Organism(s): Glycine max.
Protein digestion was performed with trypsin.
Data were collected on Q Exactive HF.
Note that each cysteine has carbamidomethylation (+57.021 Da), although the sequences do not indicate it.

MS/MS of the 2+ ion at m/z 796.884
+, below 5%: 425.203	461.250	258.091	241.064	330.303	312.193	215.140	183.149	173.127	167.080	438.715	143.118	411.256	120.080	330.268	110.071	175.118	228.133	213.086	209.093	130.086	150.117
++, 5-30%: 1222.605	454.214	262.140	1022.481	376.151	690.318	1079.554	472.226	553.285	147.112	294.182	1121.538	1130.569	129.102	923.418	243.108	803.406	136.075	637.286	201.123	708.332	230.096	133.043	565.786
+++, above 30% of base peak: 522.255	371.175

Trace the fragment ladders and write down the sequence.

Since the precursor at m/z 796.884 has charge 2+, its neutral mass is 1591.753 Da.

In the y series, reading runs from the C-terminus and begins at water plus a proton (19.018):
y1 147.112: +128.094 = K
y2 262.140: +115.028 = D
y3 425.203: +163.063 = Y
y4 522.255: +97.052 = P
y5 637.286: +115.031 = D
y6 708.332: +71.046 = A
y8 923.418: +215.086 = maybe N + T, or Q + S; order not shown
y9 1022.481: +99.063 = V
y10 1121.538: +99.057 = V
y11 1222.605: +101.067 = T
What remains between the final y ion and the whole peptide (MH+)? 370.16 = residues not identified by this step

The b series goes from the N-terminus, and its starting value is a proton (1.007):
b2 258.091: +257.084 = maybe C(+57.02) + P, or E + Q; order not shown
b3 371.175: +113.084 = L/I
b4 472.226: +101.051 = T

What the steps support is (257.084 Da)LTVV(215.086 Da)ADPYDK; they leave the rest open. Mass does not tell L from I, so L stands for either.

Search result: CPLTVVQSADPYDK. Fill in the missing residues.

The gap of 257.084 is C(+57.02)P, calculated 257.083.
The gap of 215.086 is QS, calculated 215.091.
Total: 1591.755 Da calculated, 1591.753 Da from the precursor.

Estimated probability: 0.99
Ion assignments: 147.11 y(1), 262.14 y(2), 425.20 y(3), 522.26 y(4), 637.29 y(5), 708.33 y(6), 923.42 y(8), 1022.48 y(9), 1121.54 y(10), 1222.61 y(11), 258.09 b(2), 371.18 b(3), 472.23 b(4), 129.10 y(1)-H2O, 130.09 y(1)-NH3, 690.32 y(6)-H2O, 454.21 b(4)-H2O, 553.29 b(5)-H2O, 133.04 a(1), 230.10 a(2), 173.13 TV-CO internal, 201.12 TV internal, 213.09 DP internal, 215.14 LT internal, 228.13 VQ internal, 294.18 PLT-H2O internal, 312.19 PLT internal, 376.15 DPY internal, 136.08 immonium Y